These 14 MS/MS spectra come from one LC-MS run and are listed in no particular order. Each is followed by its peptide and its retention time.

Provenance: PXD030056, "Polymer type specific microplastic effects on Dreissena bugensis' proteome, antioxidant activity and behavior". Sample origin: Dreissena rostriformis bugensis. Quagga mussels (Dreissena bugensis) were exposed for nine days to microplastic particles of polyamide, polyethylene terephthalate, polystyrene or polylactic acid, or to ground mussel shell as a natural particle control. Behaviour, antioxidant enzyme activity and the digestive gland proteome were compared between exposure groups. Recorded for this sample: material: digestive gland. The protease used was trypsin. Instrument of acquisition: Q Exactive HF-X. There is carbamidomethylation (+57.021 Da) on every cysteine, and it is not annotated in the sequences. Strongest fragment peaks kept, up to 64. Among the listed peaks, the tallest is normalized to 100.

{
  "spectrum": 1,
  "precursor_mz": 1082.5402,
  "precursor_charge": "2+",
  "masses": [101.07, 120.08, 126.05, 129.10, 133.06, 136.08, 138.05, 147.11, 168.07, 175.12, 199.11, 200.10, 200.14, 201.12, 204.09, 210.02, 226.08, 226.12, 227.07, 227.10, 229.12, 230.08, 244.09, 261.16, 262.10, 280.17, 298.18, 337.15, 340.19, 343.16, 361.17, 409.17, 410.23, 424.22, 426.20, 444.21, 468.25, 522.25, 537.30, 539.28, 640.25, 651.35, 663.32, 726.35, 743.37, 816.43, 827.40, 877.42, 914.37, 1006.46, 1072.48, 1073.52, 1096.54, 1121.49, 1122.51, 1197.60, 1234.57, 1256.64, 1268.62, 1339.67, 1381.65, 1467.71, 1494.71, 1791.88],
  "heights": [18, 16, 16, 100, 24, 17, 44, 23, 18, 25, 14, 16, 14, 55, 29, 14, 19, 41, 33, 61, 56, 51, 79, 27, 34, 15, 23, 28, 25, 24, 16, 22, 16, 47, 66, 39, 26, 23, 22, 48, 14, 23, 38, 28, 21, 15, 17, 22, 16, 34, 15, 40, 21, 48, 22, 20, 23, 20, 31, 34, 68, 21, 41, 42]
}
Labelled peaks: 147.11 [y(1)] | 261.16 [y(2)] | 424.22 [y(3)] | 537.30 [y(4)] | 1096.54 [y(9)] | 1197.60 [y(10)] | 1268.62 [y(11)] | 1339.67 [y(12)] | 1467.71 [y(13)] | 229.12 [b(2)] | 129.10 [y(1)-H2O] | 201.12 [a(2)] | 1073.52 [p-H2O 2+] | 340.19 [int LEP] | 539.28 [int PEIQA] | 101.07 [immonium Q] | 136.08 [immonium Y]
Assignment: DLEPEIQAATSEETLIYNK
Confidence: 98%
Probably co-isolated: ENKPSIIFIDEVDALCGSR/2 at m/z 1082.04, with 175.12 [y(1)] | 244.09 [b(2)] | 663.32 [y(6)] | 877.42 [y(8)] | 1006.46 [y(9)] | 1121.49 [y(10)] | 1234.57 [y(11)] | 1381.65 [y(12)]
Recorded at 127.3 min

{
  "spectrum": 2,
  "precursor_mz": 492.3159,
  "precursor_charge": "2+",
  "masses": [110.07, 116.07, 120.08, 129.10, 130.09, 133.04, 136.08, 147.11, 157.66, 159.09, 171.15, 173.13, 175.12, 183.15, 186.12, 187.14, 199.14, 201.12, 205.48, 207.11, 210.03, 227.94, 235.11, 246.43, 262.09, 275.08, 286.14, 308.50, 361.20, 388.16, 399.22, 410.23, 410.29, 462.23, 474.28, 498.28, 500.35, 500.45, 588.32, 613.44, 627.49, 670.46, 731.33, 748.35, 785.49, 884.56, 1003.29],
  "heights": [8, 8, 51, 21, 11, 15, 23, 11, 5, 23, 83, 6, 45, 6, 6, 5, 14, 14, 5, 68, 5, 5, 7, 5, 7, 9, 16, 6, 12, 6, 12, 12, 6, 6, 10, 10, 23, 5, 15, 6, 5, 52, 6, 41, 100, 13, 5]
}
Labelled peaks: 175.12 [y(1)] | 500.35 [y(4)] | 613.44 [y(5)] | 670.46 [y(6)] | 785.49 [y(7)] | 884.56 [y(8)] | 199.14 [b(2)] | 171.15 [a(2)] | 286.14 [int DGL]
Assignment: VVDGLLVLR
Confidence: 99%
Recorded at 100.8 min

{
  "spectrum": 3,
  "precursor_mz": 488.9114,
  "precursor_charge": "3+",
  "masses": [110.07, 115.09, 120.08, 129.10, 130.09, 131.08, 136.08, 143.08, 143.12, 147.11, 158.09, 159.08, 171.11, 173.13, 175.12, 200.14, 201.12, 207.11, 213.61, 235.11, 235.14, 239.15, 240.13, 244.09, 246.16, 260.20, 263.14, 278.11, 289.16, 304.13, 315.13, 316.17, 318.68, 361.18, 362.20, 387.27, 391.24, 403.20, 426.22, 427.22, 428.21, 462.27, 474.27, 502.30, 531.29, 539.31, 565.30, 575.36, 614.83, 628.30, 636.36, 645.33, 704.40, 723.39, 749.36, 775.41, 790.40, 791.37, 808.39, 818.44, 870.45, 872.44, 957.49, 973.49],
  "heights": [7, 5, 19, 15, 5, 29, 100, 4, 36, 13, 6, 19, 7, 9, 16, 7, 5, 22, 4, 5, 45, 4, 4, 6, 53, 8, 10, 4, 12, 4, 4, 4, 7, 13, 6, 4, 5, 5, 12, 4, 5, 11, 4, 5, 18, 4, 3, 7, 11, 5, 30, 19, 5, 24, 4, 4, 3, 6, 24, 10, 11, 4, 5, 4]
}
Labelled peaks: 175.12 [y(1)] | 289.16 [y(3)] | 426.22 [y(4)] | 213.61 [y(4) 2+] | 539.31 [y(5)] | 636.36 [y(6)] | 318.68 [y(6) 2+] | 723.39 [y(7)] | 362.20 [y(7) 2+] | 870.45 [y(8)] | 957.49 [y(9)] | 263.14 [b(2)] | 158.09 [y(1)-NH3] | 427.22 [y(8)-NH3 2+] | 403.20 [b(4)-H2O] | 235.14 [a(2)] | 131.08 [int TG-CO] | 159.08 [int TG] | 173.13 [int VT-CO] | 201.12 [int VT] | 207.11 [int SF-CO] | 235.11 [int SF] | 110.07 [immonium H] | 120.08 [immonium F] | 136.08 [immonium Y]
Assignment: YVTGSSFSPLHGGR
Confidence: 99%
Recorded at 62.1 min

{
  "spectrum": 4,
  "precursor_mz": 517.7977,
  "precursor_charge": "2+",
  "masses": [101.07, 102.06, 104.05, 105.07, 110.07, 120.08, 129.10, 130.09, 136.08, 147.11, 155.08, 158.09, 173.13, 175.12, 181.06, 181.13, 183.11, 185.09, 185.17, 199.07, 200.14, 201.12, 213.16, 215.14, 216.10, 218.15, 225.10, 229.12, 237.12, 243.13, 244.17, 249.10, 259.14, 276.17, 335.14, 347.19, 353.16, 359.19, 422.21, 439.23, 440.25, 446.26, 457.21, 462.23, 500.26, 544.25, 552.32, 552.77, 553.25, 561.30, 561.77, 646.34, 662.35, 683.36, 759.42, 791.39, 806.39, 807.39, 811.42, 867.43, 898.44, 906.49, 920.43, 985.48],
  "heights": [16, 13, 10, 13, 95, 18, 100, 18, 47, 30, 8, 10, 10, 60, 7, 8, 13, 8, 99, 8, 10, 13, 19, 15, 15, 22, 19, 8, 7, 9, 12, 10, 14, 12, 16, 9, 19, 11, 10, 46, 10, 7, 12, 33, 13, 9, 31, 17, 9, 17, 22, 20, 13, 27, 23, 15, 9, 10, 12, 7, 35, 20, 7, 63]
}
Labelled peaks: 147.11 [y(1)] | 218.15 [y(2)] | 347.19 [y(3)] | 446.26 [y(4)] | 646.34 [y(6)] | 759.42 [y(7)] | 906.49 [y(8)] | 276.17 [b(2)] | 129.10 [y(1)-H2O] | 130.09 [y(1)-NH3] | 200.14 [y(2)-H2O] | 201.12 [y(2)-NH3] | 259.14 [b(2)-NH3] | 102.06 [immonium E] | 120.08 [immonium F]
Assignment: KFLAEVEAK
Confidence: 99%
Recorded at 48.3 min

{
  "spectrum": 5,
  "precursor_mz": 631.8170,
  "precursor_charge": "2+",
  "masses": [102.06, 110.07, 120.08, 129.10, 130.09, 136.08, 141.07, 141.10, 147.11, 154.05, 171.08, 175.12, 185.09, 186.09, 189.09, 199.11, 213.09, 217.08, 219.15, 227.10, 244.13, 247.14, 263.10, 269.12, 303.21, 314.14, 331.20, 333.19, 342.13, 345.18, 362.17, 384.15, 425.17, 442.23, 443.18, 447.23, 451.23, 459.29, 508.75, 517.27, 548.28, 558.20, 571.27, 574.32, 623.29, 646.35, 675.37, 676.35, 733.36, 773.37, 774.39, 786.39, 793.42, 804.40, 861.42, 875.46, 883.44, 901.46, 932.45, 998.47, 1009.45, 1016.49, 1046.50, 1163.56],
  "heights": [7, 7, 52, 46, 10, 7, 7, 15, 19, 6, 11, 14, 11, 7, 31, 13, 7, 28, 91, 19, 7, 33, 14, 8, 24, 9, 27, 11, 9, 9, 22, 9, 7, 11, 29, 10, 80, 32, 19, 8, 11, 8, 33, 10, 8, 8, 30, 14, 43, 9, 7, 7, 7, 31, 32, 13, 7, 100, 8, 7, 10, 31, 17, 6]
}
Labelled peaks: 147.11 [y(1)] | 331.20 [y(3)] | 459.29 [y(4)] | 574.32 [y(5)] | 675.37 [y(6)] | 804.40 [y(7)] | 901.46 [y(8)] | 451.23 [y(8) 2+] | 1016.49 [y(9)] | 508.75 [y(9) 2+] | 1163.56 [y(10)] | 247.14 [b(2)] | 362.17 [b(3)] | 129.10 [y(1)-H2O] | 130.09 [y(1)-NH3] | 883.44 [y(8)-H2O] | 442.23 [y(8)-H2O 2+] | 998.47 [y(9)-H2O] | 219.15 [a(2)] | 185.09 [int PS] | 189.09 [int TD-CO] | 199.11 [int PE-CO] | 213.09 [int DP] | 217.08 [int TD] | 227.10 [int PE] | 244.13 [int DK] | 263.10 [int FD] | 345.18 [int TDK] | 443.18 [int DPET] | 571.27 [int PETDK] | 102.06 [immonium E] | 120.08 [immonium F]
Assignment: VFDPETDKPSK
Confidence: 99%
Recorded at 40.5 min

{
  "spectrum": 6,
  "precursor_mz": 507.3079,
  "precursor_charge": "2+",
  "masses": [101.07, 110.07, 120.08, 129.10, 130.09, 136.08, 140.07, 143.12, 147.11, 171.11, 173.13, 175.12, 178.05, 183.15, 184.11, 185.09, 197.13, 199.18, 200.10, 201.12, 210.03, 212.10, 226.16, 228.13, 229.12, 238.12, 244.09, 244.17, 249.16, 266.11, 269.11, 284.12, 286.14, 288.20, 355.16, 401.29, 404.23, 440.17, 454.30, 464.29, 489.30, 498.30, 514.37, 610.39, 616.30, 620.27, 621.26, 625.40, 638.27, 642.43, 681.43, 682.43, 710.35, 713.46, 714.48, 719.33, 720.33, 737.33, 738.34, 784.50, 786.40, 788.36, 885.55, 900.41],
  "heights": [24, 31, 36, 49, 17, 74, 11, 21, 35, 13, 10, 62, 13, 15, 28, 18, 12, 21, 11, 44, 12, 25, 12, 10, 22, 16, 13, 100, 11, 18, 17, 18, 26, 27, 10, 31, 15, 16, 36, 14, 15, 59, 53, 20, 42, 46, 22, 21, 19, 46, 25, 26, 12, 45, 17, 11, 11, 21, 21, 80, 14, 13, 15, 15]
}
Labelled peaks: 175.12 [y(1)] | 288.20 [y(2)] | 401.29 [y(3)] | 514.37 [y(4)] | 642.43 [y(5)] | 713.46 [y(6)] | 784.50 [y(7)] | 885.55 [y(8)] | 625.40 [y(5)-NH3] | 212.10 [b(2)-H2O] | 284.12 [b(3)-NH3] | 355.16 [b(4)-NH3] | 101.07 [a(1)] | 498.30 [p-H2O 2+]
Assignment: QTAAQLILR
Confidence: 99%
Probably co-isolated: MHGGGPTVVAGVPLPK/3 at m/z 506.28, with 147.11 [y(1)] | 244.17 [y(2)] | 269.11 [b(2)] | 440.17 [b(5)] | 454.30 [y(4)] | 610.39 [y(6)] | 638.27 [b(7)] | 681.43 [y(7)] | 737.33 [b(8)]
Recorded at 74.5 min

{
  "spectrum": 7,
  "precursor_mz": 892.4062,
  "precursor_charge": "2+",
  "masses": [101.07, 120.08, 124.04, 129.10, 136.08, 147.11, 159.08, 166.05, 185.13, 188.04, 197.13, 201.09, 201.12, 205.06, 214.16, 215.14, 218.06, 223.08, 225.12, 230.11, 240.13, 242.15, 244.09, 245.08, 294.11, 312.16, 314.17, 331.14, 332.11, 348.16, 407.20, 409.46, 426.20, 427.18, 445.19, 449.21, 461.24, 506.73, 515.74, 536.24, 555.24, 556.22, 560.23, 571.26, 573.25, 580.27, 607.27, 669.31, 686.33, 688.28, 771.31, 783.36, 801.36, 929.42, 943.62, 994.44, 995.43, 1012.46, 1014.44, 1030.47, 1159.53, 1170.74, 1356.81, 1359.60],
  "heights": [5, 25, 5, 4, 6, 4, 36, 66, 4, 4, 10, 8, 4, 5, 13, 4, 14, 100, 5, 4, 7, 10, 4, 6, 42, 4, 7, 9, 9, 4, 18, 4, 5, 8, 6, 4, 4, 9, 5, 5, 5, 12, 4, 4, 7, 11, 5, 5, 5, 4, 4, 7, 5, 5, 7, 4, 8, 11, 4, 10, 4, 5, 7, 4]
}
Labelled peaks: 166.05 [y(1)] | 223.08 [y(2)] | 294.11 [y(3)] | 407.20 [y(4)] | 536.24 [y(5)] | 607.27 [y(6)] | 242.15 [b(2)] | 573.25 [b(5)] | 686.33 [b(6)] | 801.36 [b(7)] | 929.42 [b(8)] | 1030.47 [b(9)] | 159.08 [y(2)-CH4SO] | 205.06 [y(2)-H2O] | 230.11 [y(3)-CH4SO] | 225.12 [b(2)-NH3] | 312.16 [b(3)-NH3] | 426.20 [b(4)-H2O] | 427.18 [b(4)-NH3] | 555.24 [b(5)-H2O] | 556.22 [b(5)-NH3] | 669.31 [b(6)-NH3] | 783.36 [b(7)-H2O] | 1012.46 [b(9)-H2O] | 1159.53 [b(10)-H2O] | 1359.60 [b(12)-H2O] | 101.07 [a(1)] | 214.16 [a(2)] | 185.13 [int LA] | 201.09 [int AE] | 201.12 [int IS] | 244.09 [int DQ] | 245.08 [int DE] | 314.17 [int AEL] | 332.11 [int SDE] | 348.16 [int FAE] | 445.19 [int ISDE] | 449.21 [int TFAE] | 461.24 [int FAEL] | 120.08 [immonium F]
Assignment: QISDELDQTFAELAGM(ox)
Confidence: 99%
Recorded at 170.5 min

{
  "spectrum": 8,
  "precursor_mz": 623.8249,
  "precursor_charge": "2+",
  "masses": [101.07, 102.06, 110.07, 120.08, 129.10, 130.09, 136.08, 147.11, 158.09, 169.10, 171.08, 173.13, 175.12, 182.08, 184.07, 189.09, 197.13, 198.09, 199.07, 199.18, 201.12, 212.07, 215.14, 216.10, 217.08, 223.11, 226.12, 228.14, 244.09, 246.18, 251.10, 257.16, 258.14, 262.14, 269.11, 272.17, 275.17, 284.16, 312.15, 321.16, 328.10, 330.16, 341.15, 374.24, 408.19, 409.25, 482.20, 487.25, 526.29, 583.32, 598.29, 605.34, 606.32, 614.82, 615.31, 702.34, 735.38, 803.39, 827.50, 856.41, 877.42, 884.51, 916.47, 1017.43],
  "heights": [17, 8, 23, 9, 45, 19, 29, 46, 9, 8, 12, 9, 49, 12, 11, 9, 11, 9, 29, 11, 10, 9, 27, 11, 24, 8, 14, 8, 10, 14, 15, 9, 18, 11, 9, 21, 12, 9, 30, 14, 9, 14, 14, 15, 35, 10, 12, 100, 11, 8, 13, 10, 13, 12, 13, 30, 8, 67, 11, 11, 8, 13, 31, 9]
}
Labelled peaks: 147.11 [y(1)] | 275.17 [y(2)] | 374.24 [y(3)] | 827.50 [y(8)] | 884.51 [y(9)] | 216.10 [b(2)] | 129.10 [y(1)-H2O] | 130.09 [y(1)-NH3] | 257.16 [y(2)-H2O] | 258.14 [y(2)-NH3] | 198.09 [b(2)-H2O] | 199.07 [b(2)-NH3] | 101.07 [a(1)] | 614.82 [p-H2O 2+] | 615.31 [p-NH3 2+]
Assignment: QSM(ox)GPGSVIVQK
Confidence: 99%
Recorded at 48.1 min

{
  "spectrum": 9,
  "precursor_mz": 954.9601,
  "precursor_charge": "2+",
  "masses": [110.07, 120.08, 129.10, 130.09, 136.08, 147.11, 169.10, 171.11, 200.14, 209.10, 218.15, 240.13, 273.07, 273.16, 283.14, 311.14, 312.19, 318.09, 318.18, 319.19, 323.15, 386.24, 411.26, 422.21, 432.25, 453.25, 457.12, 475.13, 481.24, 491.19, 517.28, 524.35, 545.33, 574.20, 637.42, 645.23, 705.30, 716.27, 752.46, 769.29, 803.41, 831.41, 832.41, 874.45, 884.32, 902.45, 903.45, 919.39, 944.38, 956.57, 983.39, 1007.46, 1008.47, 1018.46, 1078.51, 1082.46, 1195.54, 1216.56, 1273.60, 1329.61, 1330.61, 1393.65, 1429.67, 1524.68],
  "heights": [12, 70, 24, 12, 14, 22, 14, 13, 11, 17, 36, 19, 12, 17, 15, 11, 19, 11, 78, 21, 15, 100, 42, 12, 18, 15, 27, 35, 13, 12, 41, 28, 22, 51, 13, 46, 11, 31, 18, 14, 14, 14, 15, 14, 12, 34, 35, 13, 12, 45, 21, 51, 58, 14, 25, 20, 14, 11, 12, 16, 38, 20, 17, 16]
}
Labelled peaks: 147.11 [y(1)] | 218.15 [y(2)] | 386.24 [y(4)] | 517.28 [y(5)] | 1007.46 [y(9)] | 1078.51 [y(10)] | 1329.61 [y(13)] | 171.11 [b(2)] | 318.18 [b(3)] | 481.24 [b(4)] | 831.41 [b(8)] | 902.45 [b(9)] | 129.10 [y(1)-H2O] | 130.09 [y(1)-NH3] | 200.14 [y(2)-H2O] | 453.25 [a(4)] | 874.45 [a(9)] | 240.13 [int PAA] | 323.15 [int GGHA] | 491.19 [int PMFD] | 110.07 [immonium H] | 120.08 [immonium F] | 136.08 [immonium Y] | 903.45 [b(9) M+1] | 1008.47 [y(9) M+1]
Assignment: GLFYVGGHAPMFDMPAAK
Confidence: 99%
Recorded at 114.5 min

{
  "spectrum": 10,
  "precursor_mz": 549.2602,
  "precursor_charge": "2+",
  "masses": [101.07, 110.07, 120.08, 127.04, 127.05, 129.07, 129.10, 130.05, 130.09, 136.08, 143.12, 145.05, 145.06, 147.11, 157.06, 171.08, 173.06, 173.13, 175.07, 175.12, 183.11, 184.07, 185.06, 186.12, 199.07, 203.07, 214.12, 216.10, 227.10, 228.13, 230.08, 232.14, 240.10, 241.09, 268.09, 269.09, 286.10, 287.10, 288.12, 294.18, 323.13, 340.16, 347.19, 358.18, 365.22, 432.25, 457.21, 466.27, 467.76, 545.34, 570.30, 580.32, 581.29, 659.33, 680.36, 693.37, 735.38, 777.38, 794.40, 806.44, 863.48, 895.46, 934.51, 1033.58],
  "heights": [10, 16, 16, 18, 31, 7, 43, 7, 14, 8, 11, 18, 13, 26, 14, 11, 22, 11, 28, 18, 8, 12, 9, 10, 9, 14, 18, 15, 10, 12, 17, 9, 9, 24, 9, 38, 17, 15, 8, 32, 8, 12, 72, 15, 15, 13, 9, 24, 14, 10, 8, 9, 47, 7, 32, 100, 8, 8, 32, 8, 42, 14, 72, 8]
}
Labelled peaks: 147.11 [y(1)] | 294.18 [y(2)] | 365.22 [y(3)] | 466.27 [y(4)] | 581.29 [y(5)] | 680.36 [y(6)] | 794.40 [y(7)] | 895.46 [y(8)] | 203.07 [b(2)] | 129.10 [y(1)-H2O] | 130.09 [y(1)-NH3] | 777.38 [y(7)-NH3] | 185.06 [b(2)-H2O] | 286.10 [b(3)-H2O] | 175.07 [a(2)] | 288.12 [int DTA] | 120.08 [immonium F]
Assignment: DSTNVDTAFK
Confidence: 99%
Recorded at 58.1 min

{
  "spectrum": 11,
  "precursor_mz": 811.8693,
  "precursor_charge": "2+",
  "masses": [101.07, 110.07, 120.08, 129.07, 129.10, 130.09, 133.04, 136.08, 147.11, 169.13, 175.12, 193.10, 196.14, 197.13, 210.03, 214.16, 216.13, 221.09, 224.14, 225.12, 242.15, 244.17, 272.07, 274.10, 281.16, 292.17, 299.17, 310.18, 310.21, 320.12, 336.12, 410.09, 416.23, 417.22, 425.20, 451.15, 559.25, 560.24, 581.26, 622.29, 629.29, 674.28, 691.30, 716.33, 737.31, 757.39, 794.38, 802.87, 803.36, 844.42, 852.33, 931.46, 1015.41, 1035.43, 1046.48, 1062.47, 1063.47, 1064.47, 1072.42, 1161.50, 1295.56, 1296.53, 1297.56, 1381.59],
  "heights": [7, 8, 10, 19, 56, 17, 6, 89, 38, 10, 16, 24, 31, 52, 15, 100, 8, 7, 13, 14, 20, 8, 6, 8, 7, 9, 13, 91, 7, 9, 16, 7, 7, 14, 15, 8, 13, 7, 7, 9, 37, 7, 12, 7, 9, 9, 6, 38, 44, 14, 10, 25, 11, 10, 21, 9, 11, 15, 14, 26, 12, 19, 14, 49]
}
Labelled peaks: 147.11 [y(1)] | 310.18 [y(2)] | 425.20 [y(3)] | 629.29 [y(5)] | 757.39 [y(6)] | 844.42 [y(7)] | 931.46 [y(8)] | 1046.48 [y(9)] | 1161.50 [y(10)] | 581.26 [y(10) 2+] | 1381.59 [y(12)] | 691.30 [y(12) 2+] | 242.15 [b(2)] | 299.17 [b(3)] | 129.10 [y(1)-H2O] | 130.09 [y(1)-NH3] | 292.17 [y(2)-H2O] | 224.14 [b(2)-H2O] | 225.12 [b(2)-NH3] | 281.16 [b(3)-H2O] | 559.25 [b(5)-H2O] | 674.28 [b(6)-H2O] | 1295.56 [b(12)-H2O] | 1296.53 [b(12)-NH3] | 101.07 [a(1)] | 214.16 [a(2)] | 802.87 [p-H2O 2+] | 803.36 [p-NH3 2+] | 193.10 [int GY-CO] | 216.13 [int SK] | 221.09 [int GY] | 320.12 [int GFD] | 336.12 [int GYD] | 451.15 [int GYDD] | 120.08 [immonium F] | 136.08 [immonium Y]
Assignment: QIGYDDSSKGFDYK
Confidence: 99%
Recorded at 65.6 min

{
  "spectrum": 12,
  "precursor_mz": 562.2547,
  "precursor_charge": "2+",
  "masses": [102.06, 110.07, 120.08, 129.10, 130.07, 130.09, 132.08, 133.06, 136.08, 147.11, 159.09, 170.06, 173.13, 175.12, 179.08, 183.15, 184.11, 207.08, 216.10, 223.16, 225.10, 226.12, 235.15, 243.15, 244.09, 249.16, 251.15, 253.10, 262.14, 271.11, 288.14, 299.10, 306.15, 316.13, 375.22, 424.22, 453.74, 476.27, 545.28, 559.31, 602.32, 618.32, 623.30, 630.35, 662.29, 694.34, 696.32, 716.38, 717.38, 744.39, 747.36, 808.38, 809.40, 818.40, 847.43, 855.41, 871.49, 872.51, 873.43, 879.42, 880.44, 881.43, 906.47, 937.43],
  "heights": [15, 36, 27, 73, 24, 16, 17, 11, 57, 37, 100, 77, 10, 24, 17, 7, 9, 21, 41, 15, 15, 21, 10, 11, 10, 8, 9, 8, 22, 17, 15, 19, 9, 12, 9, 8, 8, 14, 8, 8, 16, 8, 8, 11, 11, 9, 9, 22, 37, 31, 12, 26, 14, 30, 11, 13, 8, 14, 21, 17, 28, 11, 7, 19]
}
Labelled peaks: 147.11 [y(1)] | 262.14 [y(2)] | 375.22 [y(3)] | 476.27 [y(4)] | 623.30 [y(5)] | 694.34 [y(6)] | 808.38 [y(7)] | 937.43 [y(8)] | 316.13 [b(2)] | 129.10 [y(1)-H2O] | 130.09 [y(1)-NH3] | 559.31 [y(5)-CH4SO] | 630.35 [y(6)-CH4SO] | 744.39 [y(7)-CH4SO] | 873.43 [y(8)-CH4SO] | 288.14 [a(2)] | 102.06 [immonium E] | 159.09 [immonium W]
Assignment: WENAM(ox)TIDK
Confidence: 99%
Recorded at 49.6 min

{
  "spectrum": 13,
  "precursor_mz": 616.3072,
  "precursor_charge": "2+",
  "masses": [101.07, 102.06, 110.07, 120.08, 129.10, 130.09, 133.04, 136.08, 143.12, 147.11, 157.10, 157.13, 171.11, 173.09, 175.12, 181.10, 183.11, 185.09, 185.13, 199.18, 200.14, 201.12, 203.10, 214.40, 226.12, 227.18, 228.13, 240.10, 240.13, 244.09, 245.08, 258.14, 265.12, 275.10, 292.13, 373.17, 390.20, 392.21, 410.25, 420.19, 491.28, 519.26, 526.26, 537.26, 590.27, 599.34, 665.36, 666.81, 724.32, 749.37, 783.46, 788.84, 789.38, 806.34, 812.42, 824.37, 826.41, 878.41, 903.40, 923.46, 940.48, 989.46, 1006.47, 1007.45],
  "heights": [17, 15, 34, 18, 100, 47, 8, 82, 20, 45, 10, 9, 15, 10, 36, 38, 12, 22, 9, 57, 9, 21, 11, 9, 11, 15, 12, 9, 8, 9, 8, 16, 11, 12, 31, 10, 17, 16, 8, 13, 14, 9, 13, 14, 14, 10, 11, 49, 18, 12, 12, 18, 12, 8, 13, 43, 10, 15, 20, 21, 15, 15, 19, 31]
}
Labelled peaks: 147.11 [y(1)] | 537.26 [y(4)] | 665.36 [y(5)] | 812.42 [y(6)] | 940.48 [y(7)] | 292.13 [b(2)] | 420.19 [b(3)] | 129.10 [y(1)-H2O] | 130.09 [y(1)-NH3] | 258.14 [y(2)-NH3] | 519.26 [y(4)-H2O] | 923.46 [y(7)-NH3] | 526.26 [y(8)-NH3 2+] | 275.10 [b(2)-NH3] | 101.07 [immonium Q] | 120.08 [immonium F] | 136.08 [immonium Y]
Assignment: YQQFKDFQK
Confidence: 99%
Recorded at 49.5 min

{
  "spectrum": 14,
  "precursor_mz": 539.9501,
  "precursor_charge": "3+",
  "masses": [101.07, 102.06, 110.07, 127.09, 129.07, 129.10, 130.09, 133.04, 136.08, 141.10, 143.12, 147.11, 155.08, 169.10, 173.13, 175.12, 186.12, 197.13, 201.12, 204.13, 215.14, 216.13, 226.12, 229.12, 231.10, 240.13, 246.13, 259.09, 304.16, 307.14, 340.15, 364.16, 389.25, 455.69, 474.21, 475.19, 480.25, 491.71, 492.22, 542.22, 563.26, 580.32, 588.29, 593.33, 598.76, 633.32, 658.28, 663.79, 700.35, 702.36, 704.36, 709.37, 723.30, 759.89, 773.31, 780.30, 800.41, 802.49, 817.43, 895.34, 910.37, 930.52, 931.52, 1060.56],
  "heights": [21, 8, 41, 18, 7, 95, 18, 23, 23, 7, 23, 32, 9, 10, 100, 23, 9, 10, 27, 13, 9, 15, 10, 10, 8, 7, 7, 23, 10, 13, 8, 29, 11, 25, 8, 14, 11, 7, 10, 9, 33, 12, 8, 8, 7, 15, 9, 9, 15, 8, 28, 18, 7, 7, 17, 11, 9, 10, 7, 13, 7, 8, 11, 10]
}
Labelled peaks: 147.11 [y(1)] | 389.25 [y(3)] | 802.49 [y(7)] | 931.52 [y(8)] | 1060.56 [y(9)] | 580.32 [y(10) 2+] | 709.37 [y(12) 2+] | 201.12 [b(2)] | 129.10 [y(1)-H2O] | 130.09 [y(1)-NH3] | 700.35 [y(12)-H2O 2+] | 173.13 [a(2)] | 102.06 [immonium E]
Assignment: TVEEVEEGKLDNKK
Confidence: 99%
Recorded at 35.9 min